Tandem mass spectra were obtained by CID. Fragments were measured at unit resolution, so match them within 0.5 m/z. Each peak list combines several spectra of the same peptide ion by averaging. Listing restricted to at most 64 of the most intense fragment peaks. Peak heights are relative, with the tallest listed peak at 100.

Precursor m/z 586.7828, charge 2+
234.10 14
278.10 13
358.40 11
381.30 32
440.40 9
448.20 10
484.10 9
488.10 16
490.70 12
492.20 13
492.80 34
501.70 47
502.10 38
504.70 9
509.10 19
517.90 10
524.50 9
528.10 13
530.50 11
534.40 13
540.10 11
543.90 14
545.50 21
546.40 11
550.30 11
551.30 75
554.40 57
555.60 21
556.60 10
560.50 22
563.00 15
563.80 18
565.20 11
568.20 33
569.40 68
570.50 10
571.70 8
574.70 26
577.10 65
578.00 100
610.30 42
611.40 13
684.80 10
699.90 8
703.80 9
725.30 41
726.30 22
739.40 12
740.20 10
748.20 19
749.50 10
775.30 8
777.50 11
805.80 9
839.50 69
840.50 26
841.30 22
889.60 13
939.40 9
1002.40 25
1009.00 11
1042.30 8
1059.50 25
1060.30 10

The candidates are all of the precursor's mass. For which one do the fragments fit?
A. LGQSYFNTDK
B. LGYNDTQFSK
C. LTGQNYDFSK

It is B, LGYNDTQFSK. Matching b and y ions: 4 for A, 13 for B and 5 for C.

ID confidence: confident, 99%
Annotated peaks:
- 234.10: y2
- 381.30: y3
- 448.20: b4
- 492.20: y4-NH3
- 501.70: y8++
- 578.00: precursor-H2O++
- 610.30: y5
- 611.40: y5 iso1
- 725.30: y6
- 726.30: y6 iso1
- 775.30: b7-NH3
- 839.50: y7
- 840.50: y7 iso1
- 939.40: b8
- 1002.40: y8
- 1059.50: y9
- 1060.30: y9 iso1